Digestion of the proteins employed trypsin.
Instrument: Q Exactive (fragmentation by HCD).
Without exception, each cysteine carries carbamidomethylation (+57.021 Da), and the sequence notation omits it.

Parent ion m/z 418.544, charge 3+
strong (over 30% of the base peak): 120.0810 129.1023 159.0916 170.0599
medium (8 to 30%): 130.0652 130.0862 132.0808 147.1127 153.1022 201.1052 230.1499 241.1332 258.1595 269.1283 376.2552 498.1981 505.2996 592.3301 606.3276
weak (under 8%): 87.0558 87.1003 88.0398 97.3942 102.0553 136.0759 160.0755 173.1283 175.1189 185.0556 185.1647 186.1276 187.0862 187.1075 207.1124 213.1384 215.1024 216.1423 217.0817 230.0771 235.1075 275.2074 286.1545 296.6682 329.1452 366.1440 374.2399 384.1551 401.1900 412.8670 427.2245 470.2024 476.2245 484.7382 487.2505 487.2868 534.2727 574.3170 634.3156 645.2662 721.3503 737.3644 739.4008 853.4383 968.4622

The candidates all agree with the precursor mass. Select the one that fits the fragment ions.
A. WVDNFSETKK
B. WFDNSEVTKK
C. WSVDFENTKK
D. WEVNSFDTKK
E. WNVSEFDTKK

A
Tally of matched b and y ions: 13 for A, 4 for B, 4 for C, 4 for D and 4 for E.

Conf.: 0.99
Fragment matches: 87.0558: immonium N, 88.0398: immonium D, 102.0553: immonium E, 120.0810: immonium F, 129.1023: y1-H2O, 130.0862: y1-NH3, 147.1127: y1, 159.0916: immonium W, 187.1075: internal VD-CO, 207.1124: internal FS-CO, 215.1024: internal VD, 217.0817: internal SE, 230.0771: internal DN, 230.1499: internal TK, 235.1075: internal FS, 258.1595: a2, 275.2074: y2, 286.1545: b2, 296.6682: y5++, 329.1452: internal VDN, 376.2552: y3, 412.8670: p-NH3+++, 427.2245: y7++, 476.2245: y8-NH3++, 484.7382: y8++, 487.2868: y4-H2O, 498.1981: b4-NH3, 505.2996: y4, 534.2727: y9++, 574.3170: y5-H2O, 592.3301: y5, 645.2662: b5-NH3, 739.4008: y6, 853.4383: y7, 968.4622: y8